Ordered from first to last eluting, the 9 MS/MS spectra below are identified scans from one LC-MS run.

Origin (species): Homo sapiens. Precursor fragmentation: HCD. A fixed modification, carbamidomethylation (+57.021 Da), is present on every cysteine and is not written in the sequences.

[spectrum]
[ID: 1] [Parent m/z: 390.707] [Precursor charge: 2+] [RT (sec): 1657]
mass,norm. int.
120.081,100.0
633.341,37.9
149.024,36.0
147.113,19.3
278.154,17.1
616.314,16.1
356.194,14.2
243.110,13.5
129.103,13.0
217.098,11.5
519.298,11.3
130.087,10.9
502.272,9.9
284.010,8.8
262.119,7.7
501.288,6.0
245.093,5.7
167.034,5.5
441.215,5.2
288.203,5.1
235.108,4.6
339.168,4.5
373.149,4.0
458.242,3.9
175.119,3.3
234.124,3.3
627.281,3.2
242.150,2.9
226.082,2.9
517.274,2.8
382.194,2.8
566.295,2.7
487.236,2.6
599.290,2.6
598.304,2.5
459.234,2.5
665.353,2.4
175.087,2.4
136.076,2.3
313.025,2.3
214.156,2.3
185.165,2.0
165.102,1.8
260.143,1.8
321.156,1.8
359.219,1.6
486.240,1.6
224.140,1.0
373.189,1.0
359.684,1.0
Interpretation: FNQLMK
P(correct): 95%
Backbone bonds with an ion: 4 of 5; Observed mass: 779.399 Da
Annotation: 120.081 = imm F | 633.341 = y5 | 147.113 = y1 | 278.154 = y2 | 616.314 = y5-NH3 | 356.194 = internal NQL | 243.110 = internal NQ | 129.103 = y1-H2O | 519.298 = y4 | 130.087 = y1-NH3 | 502.272 = y4-NH3 | 262.119 = b2 | 501.288 = y4-H2O | 245.093 = b2-NH3 | 373.149 = b3-NH3 | 234.124 = a2 | 242.150 = internal QL | 382.194 = parent-NH3²⁺ | 487.236 = internal NQLM | 214.156 = internal QL-CO | 260.143 = y2-H2O | 486.240 = b4-NH3 | 373.189 = internal QLM

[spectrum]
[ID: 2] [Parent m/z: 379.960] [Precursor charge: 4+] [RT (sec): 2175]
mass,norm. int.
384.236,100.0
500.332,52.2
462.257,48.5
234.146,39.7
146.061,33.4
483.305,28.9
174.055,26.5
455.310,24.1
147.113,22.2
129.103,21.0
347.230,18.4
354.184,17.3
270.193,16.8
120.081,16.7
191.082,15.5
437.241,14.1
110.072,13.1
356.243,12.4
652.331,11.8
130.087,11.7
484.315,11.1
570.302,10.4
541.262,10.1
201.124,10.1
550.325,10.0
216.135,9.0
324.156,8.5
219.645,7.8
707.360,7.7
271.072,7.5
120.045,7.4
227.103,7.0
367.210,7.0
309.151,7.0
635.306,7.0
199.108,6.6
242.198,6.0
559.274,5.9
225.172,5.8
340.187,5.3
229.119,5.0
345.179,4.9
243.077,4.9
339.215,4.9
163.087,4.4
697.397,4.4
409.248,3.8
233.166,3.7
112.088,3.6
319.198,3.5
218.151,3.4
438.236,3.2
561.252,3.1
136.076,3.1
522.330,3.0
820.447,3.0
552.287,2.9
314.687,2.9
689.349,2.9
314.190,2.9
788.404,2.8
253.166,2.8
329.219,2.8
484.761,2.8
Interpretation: PPELLFIHGGHTAK
P(correct): 90%
Backbone bonds with an ion: 9 of 13; Observed mass: 1515.811 Da
Annotation: 147.113 = y1 | 129.103 = y1-H2O | 354.184 = y7²⁺ | 120.081 = imm F | 437.241 = b4 | 110.072 = imm H | 130.087 = y1-NH3 | 570.302 = y6 | 201.124 = y2-NH3 | 550.325 = b5 | 324.156 = b3 | 707.360 = y7 | 340.187 = internal PEL | 345.179 = y7-H2O²⁺ | 697.397 = b6 | 409.248 = a4 | 319.198 = y3 | 218.151 = y2 | 522.330 = a5 | 820.447 = y8 | 552.287 = y6-H2O | 689.349 = y7-H2O

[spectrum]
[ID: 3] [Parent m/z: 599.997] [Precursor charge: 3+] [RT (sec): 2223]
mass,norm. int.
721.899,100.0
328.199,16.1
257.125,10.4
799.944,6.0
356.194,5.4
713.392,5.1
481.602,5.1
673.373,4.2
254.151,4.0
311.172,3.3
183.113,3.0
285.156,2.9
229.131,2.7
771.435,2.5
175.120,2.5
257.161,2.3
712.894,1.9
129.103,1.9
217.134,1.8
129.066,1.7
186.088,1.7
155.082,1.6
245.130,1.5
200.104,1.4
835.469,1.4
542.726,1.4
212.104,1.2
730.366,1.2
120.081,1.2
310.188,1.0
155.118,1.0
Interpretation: AGAGVPFSANGRPLASGIR
P(correct): 90%
Backbone bonds with an ion: 6 of 18; Protein match: Metastasis-associated protein MTA2 (MTA2, O94776); Observed mass: 1796.969 Da
Annotation: 721.899 = y14²⁺ | 328.199 = y3-NH3 | 257.125 = b4 | 799.944 = y16²⁺ | 356.194 = b5 | 713.392 = y14-NH3²⁺ | 673.373 = y13²⁺ | 254.151 = internal GVP | 285.156 = internal GAGV | 229.131 = a4 | 771.435 = y15²⁺ | 175.120 = y1 | 712.894 = y14-H2O²⁺ | 217.134 = internal PF-CO | 129.066 = b2 | 186.088 = internal AN | 245.130 = internal PF | 200.104 = b3 | 835.469 = y17²⁺ | 120.081 = imm F

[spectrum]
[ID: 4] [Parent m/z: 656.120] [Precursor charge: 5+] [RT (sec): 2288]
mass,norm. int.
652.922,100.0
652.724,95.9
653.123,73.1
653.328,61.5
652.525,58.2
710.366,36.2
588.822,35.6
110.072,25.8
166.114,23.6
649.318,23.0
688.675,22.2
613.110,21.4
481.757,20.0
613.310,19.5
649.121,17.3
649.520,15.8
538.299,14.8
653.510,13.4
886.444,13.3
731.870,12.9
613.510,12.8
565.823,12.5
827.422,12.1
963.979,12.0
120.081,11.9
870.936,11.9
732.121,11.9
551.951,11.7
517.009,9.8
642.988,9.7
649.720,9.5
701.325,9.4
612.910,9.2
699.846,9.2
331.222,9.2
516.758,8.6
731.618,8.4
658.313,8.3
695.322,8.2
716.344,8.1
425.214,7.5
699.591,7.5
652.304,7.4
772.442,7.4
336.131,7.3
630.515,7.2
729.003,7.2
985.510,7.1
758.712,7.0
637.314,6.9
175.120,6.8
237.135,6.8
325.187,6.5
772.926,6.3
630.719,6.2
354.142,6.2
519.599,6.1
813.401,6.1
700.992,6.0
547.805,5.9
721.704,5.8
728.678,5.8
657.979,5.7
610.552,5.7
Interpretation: ESHKDEIFQVHWSPHNETILASSGTDRR
P(correct): 99%
Backbone bonds with an ion: 17 of 27; Protein match: Histone-binding protein RBBP7 (RBBP7, Q16576); Observed mass: 3275.564 Da
Annotation: 652.922 = parent-NH3⁵⁺ iso1 | 652.724 = parent-NH3⁵⁺ | 653.123 = parent-NH3⁵⁺ iso2 | 653.328 = parent-NH3⁵⁺ iso3 | 652.525 = parent-H2O⁵⁺ | 710.366 = y13²⁺ | 588.822 = y11²⁺ | 110.072 = imm H | 166.114 = y2²⁺ | 688.675 = y18³⁺ | 613.110 = y26⁵⁺ iso1 | 481.757 = y9²⁺ | 613.310 = y26⁵⁺ iso2 | 538.299 = y10²⁺ | 613.510 = y26⁵⁺ iso3 | 827.422 = y15²⁺ | 963.979 = y17²⁺ | 120.081 = imm F | 870.936 = y16²⁺ | 551.951 = y15³⁺ | 642.988 = y17³⁺ | 701.325 = b17³⁺ iso1 | 612.910 = y26⁵⁺ | 331.222 = y2 | 658.313 = b16³⁺ iso1 | 425.214 = y8²⁺ | 336.131 = b3-H2O | 175.120 = y1 | 237.135 = internal VH | 354.142 = b3 | 519.599 = y14³⁺ | 813.401 = y21³⁺ | 700.992 = b17³⁺ | 721.704 = y19³⁺ | 657.979 = b16³⁺

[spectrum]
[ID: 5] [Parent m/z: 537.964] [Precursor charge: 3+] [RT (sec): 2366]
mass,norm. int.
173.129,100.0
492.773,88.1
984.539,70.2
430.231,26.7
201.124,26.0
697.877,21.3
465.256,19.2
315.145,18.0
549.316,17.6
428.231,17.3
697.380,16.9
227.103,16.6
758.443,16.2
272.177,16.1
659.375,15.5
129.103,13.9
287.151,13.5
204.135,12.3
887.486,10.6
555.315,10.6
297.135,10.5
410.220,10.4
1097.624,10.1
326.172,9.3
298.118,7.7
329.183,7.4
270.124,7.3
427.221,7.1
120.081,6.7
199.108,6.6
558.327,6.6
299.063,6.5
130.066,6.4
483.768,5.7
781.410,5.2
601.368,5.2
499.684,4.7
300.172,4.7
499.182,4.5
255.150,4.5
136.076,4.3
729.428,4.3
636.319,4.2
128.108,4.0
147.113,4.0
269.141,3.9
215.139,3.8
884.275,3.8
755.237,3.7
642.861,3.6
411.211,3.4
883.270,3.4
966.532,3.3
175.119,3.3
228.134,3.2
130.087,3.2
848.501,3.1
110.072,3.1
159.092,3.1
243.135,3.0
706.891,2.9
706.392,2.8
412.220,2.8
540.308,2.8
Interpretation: TVQWLPEVTKPEGK
P(correct): 99%
Backbone bonds with an ion: 11 of 13; Protein match: Histone-binding protein RBBP7 (RBBP7, Q16576); Observed mass: 1610.870 Da
Annotation: 173.129 = a2 | 492.773 = y9²⁺ | 984.539 = y9 | 430.231 = y4 | 201.124 = b2 | 697.877 = y12-NH3²⁺ | 315.145 = internal QW | 549.316 = y10²⁺ | 428.231 = internal QWL | 697.380 = y12-H2O²⁺ | 227.103 = internal PE | 758.443 = y7 | 272.177 = internal WL-CO | 659.375 = y6 | 129.103 = y1-H2O | 287.151 = internal QW-CO | 204.135 = y2 | 887.486 = y8 | 555.315 = internal PEVTK | 1097.624 = y10 | 326.172 = internal PEV | 329.183 = b3 | 427.221 = internal PEVT | 199.108 = internal PE-CO | 558.327 = y5 | 483.768 = y9-H2O²⁺ | 300.172 = internal WL | 147.113 = y1 | 966.532 = y9-H2O | 228.134 = internal VQ | 130.087 = y1-NH3 | 159.092 = imm W | 706.891 = y12²⁺ iso1 | 706.392 = y12²⁺ | 412.220 = y4-H2O

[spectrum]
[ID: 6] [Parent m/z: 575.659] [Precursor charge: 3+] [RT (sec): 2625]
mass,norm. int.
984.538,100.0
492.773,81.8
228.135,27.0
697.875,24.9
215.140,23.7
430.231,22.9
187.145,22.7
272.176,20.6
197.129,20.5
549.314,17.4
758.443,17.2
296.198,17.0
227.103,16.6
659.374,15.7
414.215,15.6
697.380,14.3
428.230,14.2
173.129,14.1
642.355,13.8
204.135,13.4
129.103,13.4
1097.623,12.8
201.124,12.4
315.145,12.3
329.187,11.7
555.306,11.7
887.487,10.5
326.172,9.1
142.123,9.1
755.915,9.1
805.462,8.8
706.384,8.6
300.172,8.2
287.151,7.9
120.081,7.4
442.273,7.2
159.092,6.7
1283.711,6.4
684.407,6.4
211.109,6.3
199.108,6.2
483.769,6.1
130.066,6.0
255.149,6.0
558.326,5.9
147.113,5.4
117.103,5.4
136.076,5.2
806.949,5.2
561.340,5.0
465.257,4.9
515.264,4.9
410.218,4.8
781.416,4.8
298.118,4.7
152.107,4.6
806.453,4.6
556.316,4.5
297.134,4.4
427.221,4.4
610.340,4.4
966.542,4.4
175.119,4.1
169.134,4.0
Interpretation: LTVQWLPEVTKPEGK
P(correct): 99%
Backbone bonds with an ion: 12 of 14; Protein match: Histone-binding protein RBBP7 (RBBP7, Q16576); Observed mass: 1723.955 Da
Annotation: 984.538 = y9 | 492.773 = y9²⁺ | 228.135 = internal VQ | 697.875 = y12-NH3²⁺ | 215.140 = b2 | 430.231 = y4 | 187.145 = a2 | 272.176 = internal WL-CO | 197.129 = b2-H2O | 549.314 = y10²⁺ | 758.443 = y7 | 296.198 = b3-H2O | 227.103 = internal PE | 659.374 = y6 | 414.215 = internal VQW | 697.380 = y12-H2O²⁺ | 428.230 = internal QWL | 173.129 = internal TV-CO | 642.355 = y11²⁺ | 204.135 = y2 | 129.103 = y1-H2O | 1097.623 = y10 | 201.124 = internal TV | 315.145 = internal QW | 887.487 = y8 | 326.172 = internal PEV | 755.915 = y13²⁺ | 706.384 = y12²⁺ | 300.172 = internal WL | 287.151 = internal QW-CO | 159.092 = imm W | 1283.711 = y11 | 199.108 = internal PE-CO | 483.769 = y9-H2O²⁺ | 558.326 = y5 | 147.113 = y1 | 515.264 = internal TVQW | 781.416 = b14-NH3²⁺ | 427.221 = internal PEVT | 610.340 = b5-H2O

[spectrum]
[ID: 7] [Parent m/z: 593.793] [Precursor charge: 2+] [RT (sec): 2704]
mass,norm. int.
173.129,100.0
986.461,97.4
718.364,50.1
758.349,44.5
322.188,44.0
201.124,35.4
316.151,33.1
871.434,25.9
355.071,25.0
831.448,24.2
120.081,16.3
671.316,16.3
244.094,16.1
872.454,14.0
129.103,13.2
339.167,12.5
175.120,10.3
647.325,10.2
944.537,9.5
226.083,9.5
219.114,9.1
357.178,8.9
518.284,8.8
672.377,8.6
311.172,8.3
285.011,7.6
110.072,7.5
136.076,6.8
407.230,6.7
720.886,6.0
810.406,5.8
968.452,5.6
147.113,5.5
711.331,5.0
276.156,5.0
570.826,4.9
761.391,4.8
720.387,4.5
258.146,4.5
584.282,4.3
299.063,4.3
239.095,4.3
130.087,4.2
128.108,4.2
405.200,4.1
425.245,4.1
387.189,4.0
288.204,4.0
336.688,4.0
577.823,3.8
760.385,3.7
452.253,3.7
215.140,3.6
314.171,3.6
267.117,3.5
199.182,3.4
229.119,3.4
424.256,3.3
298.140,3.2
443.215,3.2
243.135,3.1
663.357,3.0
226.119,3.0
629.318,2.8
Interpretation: TVDLSSFDFR
P(correct): 99%
Backbone bonds with an ion: 7 of 9; Protein match: Methyl-CpG-binding domain protein 2 (MBD2, Q9UBB5); Observed mass: 1185.571 Da
Annotation: 173.129 = a2 | 986.461 = y8 | 758.349 = y6 | 322.188 = y2 | 201.124 = b2 | 316.151 = b3 | 871.434 = y7 | 120.081 = imm F | 671.316 = y5 | 175.120 = y1 | 968.452 = y8-H2O | 584.282 = y4 | 229.119 = internal DL | 298.140 = b3-H2O
Probable co-eluting peptide: ENLIAELEEK, charge 2, m/z 594.31; its peaks: 147.113 = y1 | 244.094 = b2 | 276.156 = y2 | 357.178 = b3 | 405.200 = y3 | 518.284 = y4 | 647.325 = y5 | 718.364 = y6 | 831.448 = y7 | 944.537 = y8

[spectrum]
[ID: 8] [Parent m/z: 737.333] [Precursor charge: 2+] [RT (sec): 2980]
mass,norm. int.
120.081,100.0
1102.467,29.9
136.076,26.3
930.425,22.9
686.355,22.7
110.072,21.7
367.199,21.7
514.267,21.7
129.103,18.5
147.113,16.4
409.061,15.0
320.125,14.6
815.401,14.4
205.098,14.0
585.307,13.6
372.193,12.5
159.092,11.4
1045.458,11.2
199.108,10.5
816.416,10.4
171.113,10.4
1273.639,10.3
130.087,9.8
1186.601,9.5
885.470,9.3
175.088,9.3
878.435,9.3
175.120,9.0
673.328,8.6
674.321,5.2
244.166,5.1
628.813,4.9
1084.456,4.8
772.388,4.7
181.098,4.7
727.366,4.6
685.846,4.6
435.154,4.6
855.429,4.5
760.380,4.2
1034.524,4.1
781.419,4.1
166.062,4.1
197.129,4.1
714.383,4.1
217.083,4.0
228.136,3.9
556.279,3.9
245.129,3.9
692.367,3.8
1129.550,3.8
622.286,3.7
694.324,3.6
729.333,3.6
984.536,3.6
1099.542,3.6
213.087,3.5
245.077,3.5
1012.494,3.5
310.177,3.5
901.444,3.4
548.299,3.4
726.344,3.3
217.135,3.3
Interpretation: (pyro)-QLFGDDETAFGYK
P(correct): 99%
Backbone bonds with an ion: 10 of 12; Protein match: Histone acetyltransferase type B catalytic subunit (HAT1, O14929); Observed mass: 1472.651 Da
Annotation: 120.081 = imm F | 1102.467 = y10 | 136.076 = imm Y | 930.425 = y8 | 686.355 = y6 | 367.199 = y3 | 514.267 = y4 | 129.103 = y1-H2O | 147.113 = y1 | 320.125 = internal FGD | 815.401 = y7 | 205.098 = internal FG | 585.307 = y5 | 372.193 = b3 | 1045.458 = y9 | 130.087 = y1-NH3 | 1084.456 = y10-H2O | 435.154 = internal FGDD | 197.129 = a2 | 217.083 = internal DE-CO | 245.077 = internal DE | 310.177 = y2

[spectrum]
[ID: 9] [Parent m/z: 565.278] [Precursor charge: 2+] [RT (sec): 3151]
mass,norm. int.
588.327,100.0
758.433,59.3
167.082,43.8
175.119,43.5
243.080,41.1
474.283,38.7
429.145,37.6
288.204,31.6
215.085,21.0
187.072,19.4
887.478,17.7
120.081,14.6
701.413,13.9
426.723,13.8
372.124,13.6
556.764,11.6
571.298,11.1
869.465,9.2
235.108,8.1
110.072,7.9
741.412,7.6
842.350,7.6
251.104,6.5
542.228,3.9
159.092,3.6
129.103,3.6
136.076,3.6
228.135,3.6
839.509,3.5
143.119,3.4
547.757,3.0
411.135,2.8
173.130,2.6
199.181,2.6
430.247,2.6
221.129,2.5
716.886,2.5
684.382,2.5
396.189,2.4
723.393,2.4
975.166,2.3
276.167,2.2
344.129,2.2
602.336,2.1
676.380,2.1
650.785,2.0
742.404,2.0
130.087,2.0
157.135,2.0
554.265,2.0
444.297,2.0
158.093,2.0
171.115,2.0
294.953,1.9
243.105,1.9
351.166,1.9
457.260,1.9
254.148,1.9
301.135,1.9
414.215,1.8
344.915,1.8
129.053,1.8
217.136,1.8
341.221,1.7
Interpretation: (pyro)-QMEGLNWLR
P(correct): 99%
Backbone bonds with an ion: 7 of 8; Protein match: Chromodomain-helicase-DNA-binding protein 4 (CHD4, Q14839); Observed mass: 1128.541 Da
Annotation: 588.327 = y4 | 758.433 = y6 | 175.119 = y1 | 243.080 = b2 | 474.283 = y3 | 429.145 = b4 | 288.204 = y2 | 215.085 = a2 | 187.072 = internal EG | 887.478 = y7 | 701.413 = y5 | 372.124 = b3 | 556.764 = parent-NH3²⁺ | 571.298 = y4-NH3 | 869.465 = y7-H2O | 741.412 = y6-NH3 | 842.350 = b7 | 542.228 = b5 | 159.092 = imm W | 228.135 = internal LN | 143.119 = internal GL-CO | 411.135 = b4-H2O | 684.382 = y5-NH3 | 344.129 = a3 | 158.093 = y1-NH3 | 171.115 = internal GL | 457.260 = y3-NH3 | 414.215 = internal LNW